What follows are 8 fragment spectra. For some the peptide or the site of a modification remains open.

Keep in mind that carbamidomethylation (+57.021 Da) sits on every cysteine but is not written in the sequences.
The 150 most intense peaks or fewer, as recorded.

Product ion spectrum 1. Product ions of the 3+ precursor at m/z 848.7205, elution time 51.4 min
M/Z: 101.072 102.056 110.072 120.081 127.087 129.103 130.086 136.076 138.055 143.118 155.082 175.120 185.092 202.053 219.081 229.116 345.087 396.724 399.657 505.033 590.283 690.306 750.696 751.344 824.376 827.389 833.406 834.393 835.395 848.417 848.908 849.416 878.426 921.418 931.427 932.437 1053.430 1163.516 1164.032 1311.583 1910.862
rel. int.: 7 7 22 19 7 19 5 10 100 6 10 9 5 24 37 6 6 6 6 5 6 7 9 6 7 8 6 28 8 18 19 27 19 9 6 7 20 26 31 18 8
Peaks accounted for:
590.283 → y6+
834.393 → y8+ +PF
921.418 → y9+ +S
1311.583 → y12+ +DQF
824.376 → y15++ +QAH
931.427 → y17++ +TL
1163.516 → y21++
219.081 → b2+ +AM[Oxidation]
751.344 → y14-H2O++
155.082 → b2-CH4SO+
833.406 → b8-CH4SO+
101.072 → immonium Q
110.072 → immonium H
120.081 → immonium F
835.395 → y8+ isotope
Candidate peptides:
* AM[Oxidation]TDTFTLQAHDQFSPFSSSSGR[Label:13C(6)15N(4)] (confidence 90%)
Theoretical neutral mass: 2543.1262 Da
Share of listed intensity explained: 36%
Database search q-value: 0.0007
Observed mass: 2543.140 Da

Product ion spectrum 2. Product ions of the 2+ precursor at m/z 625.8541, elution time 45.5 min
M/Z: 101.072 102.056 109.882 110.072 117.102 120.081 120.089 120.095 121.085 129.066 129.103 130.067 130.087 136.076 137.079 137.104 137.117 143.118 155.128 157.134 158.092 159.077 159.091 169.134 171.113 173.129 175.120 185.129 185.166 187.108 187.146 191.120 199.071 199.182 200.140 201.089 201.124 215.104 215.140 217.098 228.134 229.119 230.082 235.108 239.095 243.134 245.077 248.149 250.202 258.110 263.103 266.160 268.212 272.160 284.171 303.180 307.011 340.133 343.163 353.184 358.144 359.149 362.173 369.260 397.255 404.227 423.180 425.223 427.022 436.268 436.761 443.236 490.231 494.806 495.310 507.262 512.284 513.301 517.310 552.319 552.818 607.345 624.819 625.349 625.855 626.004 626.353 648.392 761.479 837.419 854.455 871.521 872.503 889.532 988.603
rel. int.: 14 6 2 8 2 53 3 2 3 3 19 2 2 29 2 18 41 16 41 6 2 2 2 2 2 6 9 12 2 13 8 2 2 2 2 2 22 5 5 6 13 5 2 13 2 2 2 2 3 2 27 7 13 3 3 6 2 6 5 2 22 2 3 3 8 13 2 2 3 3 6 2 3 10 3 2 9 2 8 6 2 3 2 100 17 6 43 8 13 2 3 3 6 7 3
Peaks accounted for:
155.128 → y1+ +K[Label:13C(6)15N(2)]
284.171 → y2+ +E
397.255 → y3+ +L
512.284 → y4+ +D
648.392 → y5+ +K[Label:13C(6)15N(2)]
761.479 → y6+ +L
889.532 → y7+ +Q
988.603 → y8+ +V
494.806 → y8++
552.319 → y9++ +D
263.103 → b2+ +FD
362.173 → b3+ +V
490.231 → b4+ +Q
854.455 → b7+ +LK[Label:13C(6)15N(2)]D
137.117 → y1-H2O+
266.160 → y2-H2O+
871.521 → y7-H2O+
872.503 → y7-NH3+
436.268 → y7-H2O++
436.761 → y7-NH3++
837.419 → b7-NH3+
235.108 → a2+
625.855 → precursor++
343.163 → int. DVQ
101.072 → immonium Q
102.056 → immonium E
120.081 → immonium F
121.085 → immonium F isotope
495.310 → y8++ isotope
552.818 → y9++ isotope
Candidate peptides:
* FDVQLK[Label:13C(6)15N(2)]DLEK[Label:13C(6)15N(2)] (confidence 99%)
Theoretical neutral mass: 1249.6889 Da
Share of listed intensity explained: 40%
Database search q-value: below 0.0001
Observed mass: 1249.694 Da

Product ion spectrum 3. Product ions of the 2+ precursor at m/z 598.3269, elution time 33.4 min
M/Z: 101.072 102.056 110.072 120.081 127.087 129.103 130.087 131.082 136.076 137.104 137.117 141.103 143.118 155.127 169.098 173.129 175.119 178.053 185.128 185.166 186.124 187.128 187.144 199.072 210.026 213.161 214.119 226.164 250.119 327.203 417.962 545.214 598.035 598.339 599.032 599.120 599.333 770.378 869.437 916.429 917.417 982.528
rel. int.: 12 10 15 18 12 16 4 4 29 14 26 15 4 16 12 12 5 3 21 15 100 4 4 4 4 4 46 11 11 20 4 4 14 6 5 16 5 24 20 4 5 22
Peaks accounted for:
155.127 → y1+ +K[Label:13C(6)15N(2)]
226.164 → y2+ +A
770.378 → y7+
982.528 → y9+ +LV
214.119 → b2+ +NV
327.203 → b3+ +L
137.117 → y1-H2O+
186.124 → a2+
185.166 → int. VL-CO
213.161 → int. VL
102.056 → immonium E
187.128 → a2+ isotope
Candidate peptides:
* NVLVSEDNVAK[Label:13C(6)15N(2)] (confidence 99%)
Theoretical neutral mass: 1194.6336 Da
Share of listed intensity explained: 50%
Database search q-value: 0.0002
Observed mass: 1194.639 Da

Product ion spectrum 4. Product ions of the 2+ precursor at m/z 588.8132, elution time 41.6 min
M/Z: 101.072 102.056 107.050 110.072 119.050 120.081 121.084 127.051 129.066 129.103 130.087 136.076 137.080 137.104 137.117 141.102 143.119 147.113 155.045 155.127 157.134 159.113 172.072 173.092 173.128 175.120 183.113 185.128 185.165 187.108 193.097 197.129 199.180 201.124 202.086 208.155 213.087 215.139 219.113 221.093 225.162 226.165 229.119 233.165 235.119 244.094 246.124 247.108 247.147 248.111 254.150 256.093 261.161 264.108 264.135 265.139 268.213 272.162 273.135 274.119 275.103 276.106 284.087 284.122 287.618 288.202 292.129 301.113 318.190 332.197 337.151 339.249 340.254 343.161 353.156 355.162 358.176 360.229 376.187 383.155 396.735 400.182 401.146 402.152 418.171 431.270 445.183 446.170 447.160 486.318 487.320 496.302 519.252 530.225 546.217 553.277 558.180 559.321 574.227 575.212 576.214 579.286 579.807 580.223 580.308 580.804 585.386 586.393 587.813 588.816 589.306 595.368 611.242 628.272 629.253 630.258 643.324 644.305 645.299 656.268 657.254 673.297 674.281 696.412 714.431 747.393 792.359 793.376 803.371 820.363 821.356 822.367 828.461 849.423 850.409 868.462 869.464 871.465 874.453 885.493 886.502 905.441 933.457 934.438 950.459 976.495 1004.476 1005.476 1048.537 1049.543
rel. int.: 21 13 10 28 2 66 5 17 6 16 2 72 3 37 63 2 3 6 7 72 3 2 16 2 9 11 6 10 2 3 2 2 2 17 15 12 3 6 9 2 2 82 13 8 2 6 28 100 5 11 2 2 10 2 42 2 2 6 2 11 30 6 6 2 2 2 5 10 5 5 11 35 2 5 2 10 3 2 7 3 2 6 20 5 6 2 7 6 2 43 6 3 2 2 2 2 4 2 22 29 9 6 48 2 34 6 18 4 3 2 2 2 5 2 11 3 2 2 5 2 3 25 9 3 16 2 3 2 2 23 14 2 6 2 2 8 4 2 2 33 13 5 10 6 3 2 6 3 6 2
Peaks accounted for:
155.127 → y1+ +K[Label:13C(6)15N(2)]
226.165 → y2+ +A
339.249 → y3+ +L
486.318 → y4+ +F
585.386 → y5+ +V
714.431 → y6+ +E
885.493 → y8+ +GN
292.129 → b2+ +QY
137.117 → y1-H2O+
208.155 → y2-H2O+
696.412 → y6-H2O+
868.462 → y8-NH3+
274.119 → b2-H2O+
275.103 → b2-NH3+
445.183 → b4-H2O+
446.170 → b4-NH3+
574.227 → b5-H2O+
575.212 → b5-NH3+
673.297 → b6-H2O+
674.281 → b6-NH3+
820.363 → b7-H2O+
821.356 → b7-NH3+
933.457 → b8-H2O+
934.438 → b8-NH3+
1004.476 → b9-H2O+
101.072 → a1+
264.135 → a2+
579.807 → precursor-H2O++
588.816 → precursor++
157.134 → int. LA-CO
172.072 → int. GN
185.128 → int. LA
193.097 → int. YG-CO
201.124 → int. EV-CO
221.093 → int. YG
229.119 → int. EV
233.165 → int. FL-CO
244.094 → int. NE
247.147 → int. VF
261.161 → int. FL
301.113 → int. GNE
332.197 → int. FLA
343.161 → int. NEV
358.176 → int. EVF-H2O
360.229 → int. VFL
376.187 → int. EVF
400.182 → int. GNEV
102.056 → immonium E
120.081 → immonium F
136.076 → immonium Y
121.084 → immonium F isotope
137.080 → immonium Y isotope
265.139 → a2+ isotope
276.106 → b2-NH3+ isotope
340.254 → y3+ isotope
487.320 → y4+ isotope
576.214 → b5-NH3+ isotope
580.308 → precursor-H2O++ isotope
580.804 → precursor-H2O++ 2nd isotope
586.393 → y5+ isotope
869.464 → y8-NH3+ isotope
886.502 → y8+ isotope
1005.476 → b9-H2O+ isotope
Candidate peptides:
* QYGNEVFLAK[Label:13C(6)15N(2)] (confidence 99%)
Theoretical neutral mass: 1175.6066 Da
Share of listed intensity explained: 66%
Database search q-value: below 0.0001
Observed mass: 1175.612 Da

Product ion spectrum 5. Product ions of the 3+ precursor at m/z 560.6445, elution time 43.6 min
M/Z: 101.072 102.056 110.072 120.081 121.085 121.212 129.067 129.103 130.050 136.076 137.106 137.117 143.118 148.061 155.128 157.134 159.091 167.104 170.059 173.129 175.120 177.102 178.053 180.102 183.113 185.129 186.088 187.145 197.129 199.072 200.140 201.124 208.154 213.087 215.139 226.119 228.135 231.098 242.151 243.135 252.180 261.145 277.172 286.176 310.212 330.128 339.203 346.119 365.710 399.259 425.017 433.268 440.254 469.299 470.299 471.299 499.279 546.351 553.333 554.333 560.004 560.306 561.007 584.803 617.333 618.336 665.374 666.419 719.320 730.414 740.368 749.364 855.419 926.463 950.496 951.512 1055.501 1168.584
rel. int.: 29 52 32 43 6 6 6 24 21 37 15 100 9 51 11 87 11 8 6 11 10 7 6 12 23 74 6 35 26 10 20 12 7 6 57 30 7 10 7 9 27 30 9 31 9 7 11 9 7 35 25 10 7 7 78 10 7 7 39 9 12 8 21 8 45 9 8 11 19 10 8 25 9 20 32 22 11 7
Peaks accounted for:
185.129 → y1+ +R[Label:13C(6)15N(4)]
286.176 → y2+ +T
399.259 → y3+ +I
470.299 → y4+ +A
617.333 → y5+ +M[Oxidation]
730.414 → y6+ +L
365.710 → y6++
208.154 → b2+ +K[Label:13C(6)15N(2)]A
433.268 → b4+ +PQ
546.351 → b5+ +L
950.496 → b9+
553.333 → y5-CH4SO+
666.419 → y6-CH4SO+
339.203 → int. PQL
440.254 → int. PQLT
101.072 → immonium Q
102.056 → immonium E
471.299 → y4+ isotope
554.333 → y5-CH4SO+ isotope
618.336 → y5+ isotope
Candidate peptides:
* K[Label:13C(6)15N(2)]APQLTSSELM[Oxidation]AITR[Label:13C(6)15N(4)] (confidence 99%)
Theoretical neutral mass: 1678.9043 Da
Share of listed intensity explained: 32%
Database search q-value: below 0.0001
Observed mass: 1678.912 Da

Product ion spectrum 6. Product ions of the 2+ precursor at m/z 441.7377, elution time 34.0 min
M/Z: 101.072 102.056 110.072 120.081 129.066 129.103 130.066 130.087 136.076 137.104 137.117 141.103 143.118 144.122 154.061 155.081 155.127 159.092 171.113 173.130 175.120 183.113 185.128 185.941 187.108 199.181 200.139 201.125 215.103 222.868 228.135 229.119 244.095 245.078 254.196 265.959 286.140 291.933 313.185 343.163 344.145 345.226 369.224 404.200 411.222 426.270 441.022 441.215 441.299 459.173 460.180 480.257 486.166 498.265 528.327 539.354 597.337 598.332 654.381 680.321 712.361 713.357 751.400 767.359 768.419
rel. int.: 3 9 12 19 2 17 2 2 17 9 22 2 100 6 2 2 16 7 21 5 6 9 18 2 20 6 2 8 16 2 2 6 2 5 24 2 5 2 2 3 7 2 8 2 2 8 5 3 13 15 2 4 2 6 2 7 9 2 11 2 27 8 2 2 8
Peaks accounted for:
155.127 → y1+ +K[Label:13C(6)15N(2)]
254.196 → y2+ +V
369.224 → y3+ +D
498.265 → y4+ +E
597.337 → y5+ +V
712.361 → y6+ +D
171.113 → b2+ +GL
286.140 → b3+ +D
137.117 → y1-H2O+
480.257 → y4-H2O+
143.118 → a2+
187.108 → int. DV-CO
201.125 → int. LD-CO
215.103 → int. DV
229.119 → int. LD
245.078 → int. ED
344.145 → int. DVE
459.173 → int. DVED
102.056 → immonium E
144.122 → a2+ isotope
460.180 → int. DVED isotope
Candidate peptides:
* GLDVEDVK[Label:13C(6)15N(2)] (confidence 99%)
Theoretical neutral mass: 881.4586 Da
Share of listed intensity explained: 59%
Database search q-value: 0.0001
Observed mass: 881.461 Da

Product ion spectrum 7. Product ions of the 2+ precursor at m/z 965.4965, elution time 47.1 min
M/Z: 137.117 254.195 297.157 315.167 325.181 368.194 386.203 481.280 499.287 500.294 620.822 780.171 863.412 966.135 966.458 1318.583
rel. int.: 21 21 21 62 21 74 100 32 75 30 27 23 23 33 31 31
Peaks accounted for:
254.195 → y2+ +VK[Label:13C(6)15N(2)]
863.412 → y7+
315.167 → b4+
386.203 → b5+ +A
499.287 → b6+ +I
137.117 → y1-H2O+
297.157 → b4-H2O+
368.194 → b5-H2O+
481.280 → b6-H2O+
500.294 → b6+ isotope
Candidate peptides:
* TAAAAIILNNNPSYM[Oxidation]DVK[Label:13C(6)15N(2)] (confidence 90%)
Theoretical neutral mass: 1928.9757 Da
Share of listed intensity explained: 73%
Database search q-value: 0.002
Observed mass: 1928.978 Da

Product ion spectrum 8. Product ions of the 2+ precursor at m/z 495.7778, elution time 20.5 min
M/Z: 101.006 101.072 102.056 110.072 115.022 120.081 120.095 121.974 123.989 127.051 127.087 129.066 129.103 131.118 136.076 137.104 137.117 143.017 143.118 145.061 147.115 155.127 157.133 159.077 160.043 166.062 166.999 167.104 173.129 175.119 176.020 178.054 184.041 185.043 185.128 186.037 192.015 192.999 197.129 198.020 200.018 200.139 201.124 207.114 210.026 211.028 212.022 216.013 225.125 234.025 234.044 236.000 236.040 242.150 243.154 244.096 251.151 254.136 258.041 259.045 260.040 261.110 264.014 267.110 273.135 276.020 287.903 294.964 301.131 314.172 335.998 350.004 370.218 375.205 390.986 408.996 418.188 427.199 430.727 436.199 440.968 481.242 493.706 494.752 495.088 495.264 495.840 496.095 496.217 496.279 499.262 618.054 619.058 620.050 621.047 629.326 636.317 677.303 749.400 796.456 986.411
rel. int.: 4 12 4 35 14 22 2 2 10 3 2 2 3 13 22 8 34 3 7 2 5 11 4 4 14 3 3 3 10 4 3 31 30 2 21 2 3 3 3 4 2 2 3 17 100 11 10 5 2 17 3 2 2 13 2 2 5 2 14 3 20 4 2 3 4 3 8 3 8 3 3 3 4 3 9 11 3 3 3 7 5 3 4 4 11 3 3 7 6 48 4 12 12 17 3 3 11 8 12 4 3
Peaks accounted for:
155.127 → y1+ +K[Label:13C(6)15N(2)]
370.218 → y3+ +SQ
499.262 → y4+ +E
636.317 → y5+ +H
749.400 → y6+ +L
375.205 → y6++
242.150 → b2+ +LQ
137.117 → y1-H2O+
430.727 → y7-NH3++
225.125 → b2-NH3+
101.072 → immonium Q
102.056 → immonium E
110.072 → immonium H
243.154 → b2+ isotope
Candidate peptides:
* LQLHESQK[Label:13C(6)15N(2)] (confidence 75%)
Observed mass: 989.541 Da

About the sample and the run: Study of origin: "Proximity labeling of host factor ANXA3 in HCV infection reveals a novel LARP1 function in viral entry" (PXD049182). SILAC-labeled Huh7.5 cells, biotin labeling, streptavidin pull-down of mixed light/heavy lysates, SDS-PAGE and in-gel trypsin digestion; nanoAcquity C18 60 min gradient, Q Exactive DDA top15 HCD. The peptides result from digestion with trypsin. Setup: Q Exactive, HCD.